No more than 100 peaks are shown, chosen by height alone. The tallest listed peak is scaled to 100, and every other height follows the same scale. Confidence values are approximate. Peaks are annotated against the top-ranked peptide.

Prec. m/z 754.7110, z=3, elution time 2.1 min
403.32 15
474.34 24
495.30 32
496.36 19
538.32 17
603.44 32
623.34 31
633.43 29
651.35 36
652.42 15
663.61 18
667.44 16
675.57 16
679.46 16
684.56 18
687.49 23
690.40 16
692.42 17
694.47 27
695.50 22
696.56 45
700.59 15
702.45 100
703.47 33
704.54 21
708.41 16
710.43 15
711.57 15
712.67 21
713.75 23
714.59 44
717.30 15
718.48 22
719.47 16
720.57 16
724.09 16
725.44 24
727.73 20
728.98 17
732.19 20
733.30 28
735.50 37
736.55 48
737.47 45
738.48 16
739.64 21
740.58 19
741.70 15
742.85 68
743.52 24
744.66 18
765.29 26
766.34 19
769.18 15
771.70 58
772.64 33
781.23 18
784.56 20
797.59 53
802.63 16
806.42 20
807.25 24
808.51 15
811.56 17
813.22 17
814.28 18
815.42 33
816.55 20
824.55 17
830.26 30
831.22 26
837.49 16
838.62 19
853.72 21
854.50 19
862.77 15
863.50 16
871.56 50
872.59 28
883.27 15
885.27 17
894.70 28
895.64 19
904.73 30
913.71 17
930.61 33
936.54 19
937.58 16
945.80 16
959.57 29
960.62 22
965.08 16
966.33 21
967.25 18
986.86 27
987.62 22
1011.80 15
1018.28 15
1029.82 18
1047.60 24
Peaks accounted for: y6 at 702.45 | b8 at 871.56 | y13^2 at 696.56 | b6 at 651.35 | b18^2 at 930.61 | y6 M+1 at 703.47 | y5 at 603.44 | y12^2 or a6 at 623.34 | y9 at 959.57 | b8 M+1 at 872.59 | y4 at 474.34 | y9 M+1 at 960.62 | y17^2 at 913.71 | b5 at 538.32 | b7-18 at 690.40 | b7 at 708.41 | y3 at 403.32
Ranked matches:
#1 GTDYTIGYFTALGTVVEAIDR (0.99)
Formula: C102H156N24O34
Precursor error: -4.6 ppm
Intensity explained: 23%
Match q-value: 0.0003
Neutral mass: 2261.111 Da

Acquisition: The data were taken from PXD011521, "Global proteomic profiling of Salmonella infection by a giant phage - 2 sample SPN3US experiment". Proteolytic enzyme: trypsin. Data acquired on LTQ Orbitrap Velos. Fragments were measured at unit resolution, so match them within 0.5 m/z.